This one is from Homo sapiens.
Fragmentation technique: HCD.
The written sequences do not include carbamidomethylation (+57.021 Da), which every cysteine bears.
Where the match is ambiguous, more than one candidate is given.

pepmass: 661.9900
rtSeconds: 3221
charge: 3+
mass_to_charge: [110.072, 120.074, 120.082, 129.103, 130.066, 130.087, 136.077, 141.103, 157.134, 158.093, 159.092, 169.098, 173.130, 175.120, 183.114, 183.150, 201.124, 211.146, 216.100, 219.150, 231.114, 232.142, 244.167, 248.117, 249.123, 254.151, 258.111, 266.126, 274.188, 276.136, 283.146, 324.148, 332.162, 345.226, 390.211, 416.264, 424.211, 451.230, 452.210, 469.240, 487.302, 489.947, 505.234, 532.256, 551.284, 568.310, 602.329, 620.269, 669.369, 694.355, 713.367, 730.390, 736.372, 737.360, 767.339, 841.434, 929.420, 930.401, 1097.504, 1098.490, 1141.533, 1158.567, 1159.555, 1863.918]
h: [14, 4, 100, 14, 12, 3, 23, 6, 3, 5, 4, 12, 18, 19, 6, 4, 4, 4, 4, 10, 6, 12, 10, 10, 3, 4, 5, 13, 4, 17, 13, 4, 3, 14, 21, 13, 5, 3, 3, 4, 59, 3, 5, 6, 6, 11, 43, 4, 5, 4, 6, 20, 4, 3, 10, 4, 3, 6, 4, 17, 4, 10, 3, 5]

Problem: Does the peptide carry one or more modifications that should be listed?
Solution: Negative.

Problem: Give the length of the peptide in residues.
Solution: Its length is 18 residues.

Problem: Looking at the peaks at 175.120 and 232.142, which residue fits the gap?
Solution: Peak-to-peak difference 57.022; matches glycine (G), residue mass 57.021.

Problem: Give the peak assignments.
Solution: imm(H) at 110.072 | imm(F) at 120.082 | y1-NH3 at 158.093 | imm(W) at 159.092 | y1 at 175.120 | y2 at 232.142 | int DAA at 258.111 | int GAH at 266.126 | b3 at 276.136 | int HW at 324.148 | y3 at 345.226 | y4 at 416.264 | int GAHW at 452.210 | y5 at 487.302 | y6 at 602.329 | y7-NH3 at 713.367 | y7 at 730.390 | y10 at 1158.567

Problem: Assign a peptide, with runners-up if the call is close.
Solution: AGFVGAHWWNQQDAALGR (good)

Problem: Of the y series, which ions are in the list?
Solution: y1, y2, y3, y4, y5, y6, y7 and y10.

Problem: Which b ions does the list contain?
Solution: b3.

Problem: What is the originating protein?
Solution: Protein misato homolog 1 (MSTO1, Q9BUK6), residues 17 to 34.